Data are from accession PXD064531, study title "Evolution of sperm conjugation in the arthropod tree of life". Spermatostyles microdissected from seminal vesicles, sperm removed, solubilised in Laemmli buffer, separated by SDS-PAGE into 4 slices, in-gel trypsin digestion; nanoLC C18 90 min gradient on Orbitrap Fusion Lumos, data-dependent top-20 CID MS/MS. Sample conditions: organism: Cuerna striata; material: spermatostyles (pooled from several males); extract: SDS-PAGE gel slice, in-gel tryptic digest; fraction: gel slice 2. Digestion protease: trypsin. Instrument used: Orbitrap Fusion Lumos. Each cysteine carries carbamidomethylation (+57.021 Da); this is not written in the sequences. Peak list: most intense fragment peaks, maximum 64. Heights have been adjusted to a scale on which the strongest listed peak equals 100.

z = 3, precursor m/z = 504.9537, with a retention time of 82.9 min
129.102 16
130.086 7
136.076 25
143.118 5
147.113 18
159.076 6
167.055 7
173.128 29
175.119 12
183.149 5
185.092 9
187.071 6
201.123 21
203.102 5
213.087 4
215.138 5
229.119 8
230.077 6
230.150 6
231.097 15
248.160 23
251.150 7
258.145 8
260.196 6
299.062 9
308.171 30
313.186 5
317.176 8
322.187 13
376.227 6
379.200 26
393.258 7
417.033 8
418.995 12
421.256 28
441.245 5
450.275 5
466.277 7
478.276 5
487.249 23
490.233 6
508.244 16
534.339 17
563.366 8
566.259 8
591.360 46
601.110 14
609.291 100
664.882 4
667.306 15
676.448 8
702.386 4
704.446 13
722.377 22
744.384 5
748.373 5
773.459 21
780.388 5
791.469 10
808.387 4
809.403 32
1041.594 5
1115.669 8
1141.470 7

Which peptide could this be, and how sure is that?
VAHLLGLSITEMTK
Probability correct: 0.99

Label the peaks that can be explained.
y1-H2O = 129.102, y1-NH3 = 130.086, a2 = 143.118, y1 = 147.113, internal LS-CO = 173.128, internal LS = 201.123, internal TE-CO = 203.102, internal TE-H2O = 213.087, internal IT = 215.138, y2-H2O = 230.150, internal TE = 231.097, y2 = 248.160, internal HL = 251.150, internal GLS = 258.145, b3 = 308.171, internal AHL = 322.187, y3 = 379.200, a4 = 393.258, b4 = 421.256, y4-H2O = 490.233, y4 = 508.244, b5 = 534.339, a6 = 563.366, b6 = 591.360, y5 = 609.291, a7 = 676.448, b7 = 704.446, y6 = 722.377, b8-H2O = 773.459, b8 = 791.469, y7 = 809.403

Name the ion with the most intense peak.
mz=609.291; ion=y5; description=the last 5 residues (TEMTK), charge 1+

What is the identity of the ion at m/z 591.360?
Identity of m/z 591.360: b6 - the first 6 residues (VAHLLG), charge 1+.

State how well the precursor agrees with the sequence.
The m/z should be 504.9533 in theory, so the error is +0.7 ppm.